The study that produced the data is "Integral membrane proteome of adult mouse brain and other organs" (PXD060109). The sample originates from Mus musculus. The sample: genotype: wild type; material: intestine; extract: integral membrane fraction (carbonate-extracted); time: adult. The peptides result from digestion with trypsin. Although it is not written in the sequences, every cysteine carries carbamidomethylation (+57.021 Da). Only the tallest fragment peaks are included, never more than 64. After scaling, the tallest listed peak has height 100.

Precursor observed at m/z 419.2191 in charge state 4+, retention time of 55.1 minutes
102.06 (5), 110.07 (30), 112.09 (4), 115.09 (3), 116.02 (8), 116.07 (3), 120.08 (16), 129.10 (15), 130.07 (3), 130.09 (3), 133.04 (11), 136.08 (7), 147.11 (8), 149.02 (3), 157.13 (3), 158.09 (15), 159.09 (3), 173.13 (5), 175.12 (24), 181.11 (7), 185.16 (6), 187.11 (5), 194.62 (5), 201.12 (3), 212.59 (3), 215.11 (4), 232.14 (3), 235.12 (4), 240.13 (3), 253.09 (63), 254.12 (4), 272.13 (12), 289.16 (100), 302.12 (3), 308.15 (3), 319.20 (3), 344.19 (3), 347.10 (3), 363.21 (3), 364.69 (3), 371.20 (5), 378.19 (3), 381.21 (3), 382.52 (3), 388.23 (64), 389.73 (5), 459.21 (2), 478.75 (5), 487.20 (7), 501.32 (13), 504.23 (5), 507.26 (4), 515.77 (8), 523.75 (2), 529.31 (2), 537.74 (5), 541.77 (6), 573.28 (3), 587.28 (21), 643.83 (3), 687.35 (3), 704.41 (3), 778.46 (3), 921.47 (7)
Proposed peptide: HDPHKLVEGCLVGGR
Posterior probability: 0.99
Alternative assignments: n/a
Molecular formula: C71H116N24O21S | Calculated monoisotopic mass: 1672.8468 Da | Error: +0.3 ppm | Cleavages seen: 11 of 14 | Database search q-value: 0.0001 | Source protein: NADH dehydrogenase [ubiquinone] flavoprotein 1, mitochondrial (Ndufv1, Q91YT0) | Position in protein: 133-147 | Protein's organism: Mus musculus | Stretches of unproven order: H1-D2, P3-H4, V7-E8
Peak assignments: {"289.16": "y3", "388.23": "y4", "253.09": "b2", "110.07": "imm H", "175.12": "y1", "587.28": "b10++", "158.09": "y1-NH3", "501.32": "y5", "272.13": "y3-NH3", "133.04": "imm C(cam)", "487.20": "b4", "194.62": "y4++", "371.20": "y4-NH3", "478.75": "b8++", "102.06": "imm E", "215.11": "y2-NH3", "235.12": "internal PH", "507.26": "b9++", "112.09": "imm R-NH3", "232.14": "y2", "643.83": "b11++", "364.69": "b6++", "308.15": "b5++", "363.21": "internal PHK", "347.10": "internal EGC", "704.41": "internal PHKLVE"}